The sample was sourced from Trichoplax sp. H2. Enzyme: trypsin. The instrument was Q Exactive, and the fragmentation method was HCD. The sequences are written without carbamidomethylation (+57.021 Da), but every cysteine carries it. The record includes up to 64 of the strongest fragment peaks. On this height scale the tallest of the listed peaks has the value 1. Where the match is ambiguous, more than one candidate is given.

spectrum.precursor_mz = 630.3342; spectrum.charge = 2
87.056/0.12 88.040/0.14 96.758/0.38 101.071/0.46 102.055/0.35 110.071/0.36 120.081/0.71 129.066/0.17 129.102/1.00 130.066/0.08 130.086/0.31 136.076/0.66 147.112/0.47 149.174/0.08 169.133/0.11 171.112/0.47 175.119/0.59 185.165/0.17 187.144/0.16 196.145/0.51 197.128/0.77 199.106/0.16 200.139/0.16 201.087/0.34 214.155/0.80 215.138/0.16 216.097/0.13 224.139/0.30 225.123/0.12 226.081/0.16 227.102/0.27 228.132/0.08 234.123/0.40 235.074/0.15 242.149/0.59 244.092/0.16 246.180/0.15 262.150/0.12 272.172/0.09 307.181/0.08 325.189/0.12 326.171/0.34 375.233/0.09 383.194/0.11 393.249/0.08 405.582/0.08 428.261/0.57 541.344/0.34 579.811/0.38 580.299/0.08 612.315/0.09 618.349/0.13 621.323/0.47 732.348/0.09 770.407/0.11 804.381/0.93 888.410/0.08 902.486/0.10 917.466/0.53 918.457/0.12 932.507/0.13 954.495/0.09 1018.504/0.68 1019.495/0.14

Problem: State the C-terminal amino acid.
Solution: Arginine (R).

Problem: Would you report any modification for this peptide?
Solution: No, there is none to report.

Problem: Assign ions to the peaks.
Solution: 804.38 [y7], 214.16 [a2], 1018.50 [y9], 242.15 [b2], 175.12 [y1], 917.47 [y8], 621.32 [precursor-H2O 2+], 101.07 [a1], 102.06 [immonium E], 326.17 [b3-NH3], 224.14 [b2-H2O], 262.15 [y2], 325.19 [b3-H2O], 87.06 [immonium N], 225.12 [b2-NH3], 375.23 [y3]

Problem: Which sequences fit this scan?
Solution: QLTLGENELSR [very strong]

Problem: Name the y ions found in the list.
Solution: y1, y2, y3, y7, y8 and y9.

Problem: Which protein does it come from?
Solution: C2 domain-containing protein (TRIADDRAFT_22183, B3RSR1, Trichoplax adhaerens), residues 699 to 709.

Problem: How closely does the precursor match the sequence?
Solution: Compared with the calculated m/z (630.3331), the error amounts to +1.7 ppm.